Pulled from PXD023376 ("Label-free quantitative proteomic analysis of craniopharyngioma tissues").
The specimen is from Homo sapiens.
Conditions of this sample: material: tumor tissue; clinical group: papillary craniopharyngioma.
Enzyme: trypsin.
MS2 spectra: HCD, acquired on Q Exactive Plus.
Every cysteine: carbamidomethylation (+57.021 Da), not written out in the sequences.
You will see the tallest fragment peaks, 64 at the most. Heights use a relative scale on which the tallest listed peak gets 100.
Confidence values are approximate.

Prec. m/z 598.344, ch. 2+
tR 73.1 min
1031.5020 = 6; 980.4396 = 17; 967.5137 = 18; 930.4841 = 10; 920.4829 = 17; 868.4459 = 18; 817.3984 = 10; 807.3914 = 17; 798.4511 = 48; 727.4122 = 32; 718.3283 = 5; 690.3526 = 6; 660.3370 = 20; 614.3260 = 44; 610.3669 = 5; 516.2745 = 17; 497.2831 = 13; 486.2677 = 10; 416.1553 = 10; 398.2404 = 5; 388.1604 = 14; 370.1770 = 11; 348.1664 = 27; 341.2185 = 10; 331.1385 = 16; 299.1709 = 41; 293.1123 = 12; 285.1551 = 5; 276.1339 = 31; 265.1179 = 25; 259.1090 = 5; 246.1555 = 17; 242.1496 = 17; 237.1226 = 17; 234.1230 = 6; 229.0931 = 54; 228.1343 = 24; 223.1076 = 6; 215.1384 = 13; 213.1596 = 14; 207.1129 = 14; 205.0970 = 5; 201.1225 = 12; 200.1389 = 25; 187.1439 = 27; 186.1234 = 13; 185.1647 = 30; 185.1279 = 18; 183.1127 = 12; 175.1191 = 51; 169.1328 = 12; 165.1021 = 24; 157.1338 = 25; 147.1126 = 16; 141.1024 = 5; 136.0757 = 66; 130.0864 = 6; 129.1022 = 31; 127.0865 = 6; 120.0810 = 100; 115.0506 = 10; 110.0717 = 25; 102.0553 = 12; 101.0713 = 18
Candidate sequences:
* AINVALGAPVDR - 99%
Mods: none
Elemental formula: C52H90N16O16
Monoisotopic mass: 1194.6721 Da
Matched intensity: 25%
Precursor neutral mass: 1194.673 Da
Peak assignments:
175.1191 y1
486.2677 y4
614.3260 y6
727.4122 y7
798.4511 y8
185.1279 b2
299.1709 b3
398.2404 b4
497.2831 y10-H2O²⁺
157.1338 a2
242.1496 internal ALG
285.1551 internal NVA
341.2185 internal VALG